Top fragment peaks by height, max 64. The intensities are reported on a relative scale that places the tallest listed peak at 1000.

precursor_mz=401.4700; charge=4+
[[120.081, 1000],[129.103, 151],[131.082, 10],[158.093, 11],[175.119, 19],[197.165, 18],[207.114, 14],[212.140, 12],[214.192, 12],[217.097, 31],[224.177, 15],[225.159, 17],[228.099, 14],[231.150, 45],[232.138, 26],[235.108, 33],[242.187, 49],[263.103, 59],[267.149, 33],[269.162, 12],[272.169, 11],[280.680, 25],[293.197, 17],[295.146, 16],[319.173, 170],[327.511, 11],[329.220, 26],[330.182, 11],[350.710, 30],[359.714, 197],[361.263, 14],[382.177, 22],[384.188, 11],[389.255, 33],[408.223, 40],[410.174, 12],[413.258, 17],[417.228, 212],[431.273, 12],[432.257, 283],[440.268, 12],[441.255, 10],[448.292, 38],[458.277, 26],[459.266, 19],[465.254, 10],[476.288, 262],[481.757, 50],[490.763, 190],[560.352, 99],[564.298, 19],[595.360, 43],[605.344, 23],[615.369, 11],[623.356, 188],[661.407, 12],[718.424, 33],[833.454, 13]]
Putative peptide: KLSFFFDGTKLSGR (prob. 99%)
Modified residues: none; Calculated monoisotopic mass: 1601.8566 Da; Matched intensity: 88%; Cleavages seen: 12 of 13; Organism: Homo sapiens
Peaks accounted for: 120.081: imm. F; 158.093: y1-NH3; 175.119: y1; 207.114: int(SF-CO); 214.192: a2; 217.097: int(SF-H2O); 224.177: b2-H2O; 225.159: b2-NH3; 232.138: y2; 235.108: int(SF); 242.187: b2; 263.103: int(FD); 267.149: int(FF-CO); 272.169: y5-NH3++; 280.680: y5++; 295.146: int(FF); 319.173: y3; 327.511: y9+++; 329.220: b3; 350.710: y7-H2O++; 359.714: y7++; 382.177: int(SFF); 408.223: y8-H2O++; 410.174: int(FFD); 417.228: y8++; 432.257: y4; 448.292: a4; 458.277: b4-H2O; 476.288: b4; 481.757: y9-H2O++; 490.763: y9++; 560.352: y5; 564.298: y10++; 595.360: a5; 605.344: b5-H2O; 623.356: b5; 661.407: y6; 718.424: y7; 833.454: y8

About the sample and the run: Species: Homo sapiens. Peptides were produced with trypsin as the protease. Fragmentation used: HCD.